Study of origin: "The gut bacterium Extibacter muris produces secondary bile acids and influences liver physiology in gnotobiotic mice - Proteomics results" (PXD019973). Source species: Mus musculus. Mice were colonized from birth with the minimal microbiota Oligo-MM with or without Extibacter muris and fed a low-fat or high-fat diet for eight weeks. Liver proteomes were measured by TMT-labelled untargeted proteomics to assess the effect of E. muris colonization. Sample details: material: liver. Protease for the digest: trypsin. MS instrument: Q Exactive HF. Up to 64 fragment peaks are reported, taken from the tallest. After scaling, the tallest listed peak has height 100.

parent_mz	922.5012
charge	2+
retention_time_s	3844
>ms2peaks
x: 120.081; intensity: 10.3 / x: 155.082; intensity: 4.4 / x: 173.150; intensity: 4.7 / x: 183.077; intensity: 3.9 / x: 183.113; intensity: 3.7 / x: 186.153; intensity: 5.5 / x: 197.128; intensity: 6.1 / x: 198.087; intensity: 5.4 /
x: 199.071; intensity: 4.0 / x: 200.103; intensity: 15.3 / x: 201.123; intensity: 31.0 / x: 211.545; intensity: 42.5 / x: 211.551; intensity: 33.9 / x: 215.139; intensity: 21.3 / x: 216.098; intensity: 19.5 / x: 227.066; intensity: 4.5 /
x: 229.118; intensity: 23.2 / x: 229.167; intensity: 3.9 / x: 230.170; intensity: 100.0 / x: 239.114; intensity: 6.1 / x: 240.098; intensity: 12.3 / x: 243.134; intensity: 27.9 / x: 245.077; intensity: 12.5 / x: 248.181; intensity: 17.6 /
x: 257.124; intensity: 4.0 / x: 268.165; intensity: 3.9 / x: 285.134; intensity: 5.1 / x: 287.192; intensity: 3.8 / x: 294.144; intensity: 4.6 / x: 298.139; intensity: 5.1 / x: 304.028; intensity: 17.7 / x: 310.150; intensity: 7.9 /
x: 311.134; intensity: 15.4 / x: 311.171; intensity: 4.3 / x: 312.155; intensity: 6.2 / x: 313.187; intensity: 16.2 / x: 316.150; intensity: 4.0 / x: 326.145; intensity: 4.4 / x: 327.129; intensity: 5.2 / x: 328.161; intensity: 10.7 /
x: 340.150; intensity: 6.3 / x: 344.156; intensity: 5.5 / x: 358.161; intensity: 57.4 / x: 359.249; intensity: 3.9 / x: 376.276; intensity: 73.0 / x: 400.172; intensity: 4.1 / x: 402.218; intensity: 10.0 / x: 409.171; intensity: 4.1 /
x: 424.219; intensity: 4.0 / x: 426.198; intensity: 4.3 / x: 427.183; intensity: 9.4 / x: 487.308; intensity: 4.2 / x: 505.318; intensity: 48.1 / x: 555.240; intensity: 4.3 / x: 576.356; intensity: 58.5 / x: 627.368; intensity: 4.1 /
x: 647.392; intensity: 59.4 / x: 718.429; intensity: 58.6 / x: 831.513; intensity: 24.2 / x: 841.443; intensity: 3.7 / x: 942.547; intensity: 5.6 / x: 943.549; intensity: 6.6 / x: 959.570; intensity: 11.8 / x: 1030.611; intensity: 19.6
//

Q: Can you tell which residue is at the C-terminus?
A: Lysine (K)

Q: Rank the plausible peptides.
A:
#1 IEDLSQQAQLAAAEK[TMT6plex]	0.99

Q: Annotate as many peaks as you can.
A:
* 183.113 = internal LS-H2O
* 198.087 = internal SQ-H2O
* 200.103 = internal QA
* 201.123 = internal LS
* 215.139 = a2
* 216.098 = internal SQ
* 227.066 = internal ED-H2O
* 229.118 = internal DL
* 230.170 = tag ion
* 243.134 = b2
* 245.077 = internal ED
* 257.124 = internal QQ
* 298.139 = internal DLS-H2O
* 313.187 = internal AQL
* 316.150 = internal DLS
* 326.145 = internal SQQ-H2O
* 328.161 = internal QQA
* 340.150 = b3-H2O
* 344.156 = internal SQQ
* 358.161 = b3
* 359.249 = y1-NH3
* 376.276 = y1
* 487.308 = y2-H2O
* 505.318 = y2
* 576.356 = y3
* 647.392 = y4
* 718.429 = y5
* 831.513 = y6
* 942.547 = y7-NH3
* 943.549 = y7-NH3 13C
* 959.570 = y7
* 1030.611 = y8

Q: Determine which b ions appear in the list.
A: b2 and b3.

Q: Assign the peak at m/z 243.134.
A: The signal at m/z 243.134 is annotated b2: the first 2 residues (IE), charge 1+.

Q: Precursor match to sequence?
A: Calculation gives m/z 922.5018, hence an error of -0.6 ppm.